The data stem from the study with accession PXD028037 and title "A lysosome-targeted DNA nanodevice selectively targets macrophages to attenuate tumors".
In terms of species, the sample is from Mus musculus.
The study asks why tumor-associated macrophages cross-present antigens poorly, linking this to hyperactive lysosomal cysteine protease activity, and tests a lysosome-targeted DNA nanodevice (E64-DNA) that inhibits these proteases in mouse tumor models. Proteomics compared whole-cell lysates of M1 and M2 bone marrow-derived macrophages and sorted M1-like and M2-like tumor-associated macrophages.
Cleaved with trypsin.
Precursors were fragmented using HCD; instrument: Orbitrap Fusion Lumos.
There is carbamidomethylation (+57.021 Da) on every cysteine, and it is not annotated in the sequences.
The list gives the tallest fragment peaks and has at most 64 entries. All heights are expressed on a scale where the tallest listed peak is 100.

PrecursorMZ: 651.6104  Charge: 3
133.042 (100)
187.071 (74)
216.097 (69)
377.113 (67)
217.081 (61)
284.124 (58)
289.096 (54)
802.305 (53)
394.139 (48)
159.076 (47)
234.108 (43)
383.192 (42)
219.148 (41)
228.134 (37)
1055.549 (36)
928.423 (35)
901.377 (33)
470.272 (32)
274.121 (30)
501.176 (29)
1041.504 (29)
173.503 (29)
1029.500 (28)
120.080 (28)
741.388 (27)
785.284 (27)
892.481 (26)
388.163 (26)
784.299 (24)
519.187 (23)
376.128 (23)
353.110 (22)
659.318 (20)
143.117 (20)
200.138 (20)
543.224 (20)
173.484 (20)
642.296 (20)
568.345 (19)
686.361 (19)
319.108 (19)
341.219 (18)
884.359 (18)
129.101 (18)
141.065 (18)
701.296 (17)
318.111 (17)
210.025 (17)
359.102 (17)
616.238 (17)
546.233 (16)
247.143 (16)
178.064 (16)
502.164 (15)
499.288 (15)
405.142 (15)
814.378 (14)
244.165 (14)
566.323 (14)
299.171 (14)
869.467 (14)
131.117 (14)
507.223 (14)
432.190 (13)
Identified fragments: 234.108 [y2 +QS], 394.139 [y3 +C], 507.223 [y4 +L], 187.071 [b2 +GE], 318.111 [b3 +M], 405.142 [b4 +S], 519.187 [b5 +N], 616.238 [b6 +P], 802.305 [b8 +GE], 901.377 [b9 +V], 216.097 [y2-H2O], 217.081 [y2-NH3], 376.128 [y3-H2O], 377.113 [y3-NH3], 501.176 [b5-H2O], 502.164 [b5-NH3], 784.299 [b8-H2O], 785.284 [b8-NH3], 159.076 [a2], 284.124 [internal-PGE], 299.171 [internal-ALN], 319.108 [internal-CSA], 341.219 [internal-LNL], 383.192 [internal-PGEV], 388.163 [internal-NLC], 432.190 [internal-CSAL], 543.224 [internal-PGEVC], 133.042 [imm(C(cam))]
Putative peptide: GEMSNPGEVCSALNLCQS (prob. 99%)
Modified residues: only the fixed ones | Theoretical neutral mass: 1951.8074 Da | Precursor error: +1.0 ppm | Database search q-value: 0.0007 | Protein: Prosaposin (Psap, Q61207) | Residues: 123-140 | Precursor neutral mass: 1951.809 Da | Termini: one end was not made by the enzyme | Stretches of unproven order: G1-E2, G7-E8, C10-N14, Q17-S18